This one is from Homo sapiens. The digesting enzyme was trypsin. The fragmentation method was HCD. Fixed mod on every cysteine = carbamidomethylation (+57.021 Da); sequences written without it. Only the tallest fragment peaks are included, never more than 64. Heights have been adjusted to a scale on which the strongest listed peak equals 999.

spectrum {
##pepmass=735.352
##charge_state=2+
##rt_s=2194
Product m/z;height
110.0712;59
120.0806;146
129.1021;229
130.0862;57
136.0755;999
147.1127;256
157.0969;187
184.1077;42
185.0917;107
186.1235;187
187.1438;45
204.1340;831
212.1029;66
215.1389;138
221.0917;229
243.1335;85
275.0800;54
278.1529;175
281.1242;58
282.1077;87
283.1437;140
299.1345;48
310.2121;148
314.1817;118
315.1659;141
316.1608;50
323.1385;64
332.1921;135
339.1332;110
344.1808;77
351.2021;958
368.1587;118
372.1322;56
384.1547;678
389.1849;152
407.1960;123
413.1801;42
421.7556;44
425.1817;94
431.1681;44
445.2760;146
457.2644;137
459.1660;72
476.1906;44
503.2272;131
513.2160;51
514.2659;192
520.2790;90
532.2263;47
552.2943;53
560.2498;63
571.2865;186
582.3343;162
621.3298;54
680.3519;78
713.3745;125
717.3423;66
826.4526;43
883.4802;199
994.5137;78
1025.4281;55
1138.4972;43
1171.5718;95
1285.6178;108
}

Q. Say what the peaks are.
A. 147.1127 y1 | 204.1340 y2 | 332.1921 y3 | 445.2760 y4 | 582.3343 y5 | 713.3745 y6 | 826.4526 y7 | 883.4802 y8 | 1171.5718 y10 | 1285.6178 y11 | 185.0917 b2 | 299.1345 b3 | 459.1660 b4 | 1025.4281 b9 | 513.2160 b9++ | 129.1021 y1-H2O | 130.0862 y1-NH3 | 186.1235 y2-H2O | 314.1817 y3-H2O | 315.1659 y3-NH3 | 994.5137 y9-NH3 | 281.1242 b3-H2O | 282.1077 b3-NH3 | 157.0969 a2 | 431.1681 a4 | 372.1322 internal-PNC | 110.0712 Imm-H

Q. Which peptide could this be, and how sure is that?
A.
1) SPNCQGLMHLQGK: confident, 99%

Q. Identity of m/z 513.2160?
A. m/z 513.2160 is identified as b9++, representing the first 9 residues (SPNCQGLMH), charge 2+.

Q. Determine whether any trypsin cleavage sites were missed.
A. It has none.